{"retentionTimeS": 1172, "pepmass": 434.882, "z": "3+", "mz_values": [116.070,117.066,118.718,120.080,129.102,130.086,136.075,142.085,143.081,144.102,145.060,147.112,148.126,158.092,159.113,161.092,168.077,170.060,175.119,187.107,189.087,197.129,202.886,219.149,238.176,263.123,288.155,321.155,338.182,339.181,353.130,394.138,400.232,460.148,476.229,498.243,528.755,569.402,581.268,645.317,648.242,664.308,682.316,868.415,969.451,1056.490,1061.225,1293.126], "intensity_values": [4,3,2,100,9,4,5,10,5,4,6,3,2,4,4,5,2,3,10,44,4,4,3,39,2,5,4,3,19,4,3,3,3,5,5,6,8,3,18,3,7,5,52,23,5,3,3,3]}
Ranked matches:
1. FVSTK(cm)TNEYR | likely, 75%
2. something else | long shot, 25%
Fragment ions:
120.080	imm. F
682.316	y5
187.107	internal-VS
219.149	a2
868.415	y6
338.182	y2
581.268	y4
175.119	y1
528.755	y8^2
136.075	imm. Y
476.229	y7-H2O^2
664.308	y5-H2O
161.092	internal-ST-CO
189.087	internal-ST
288.155	internal-TK(cm)
159.113	internal-VS-CO
158.092	y1-NH3
1056.490	y8
321.155	y2-NH3

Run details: Material from Saccharomyces cerevisiae was analysed. The sample: strain: BY4741; material: cell lysate; genotype: Asc1-3xFLAG tagged; treatment: heat shock 42°C; time: 1 h; medium: YPD; extract: anti-FLAG immunoprecipitation. Proteins were digested with trypsin. The mass spectrometer was Orbitrap Fusion.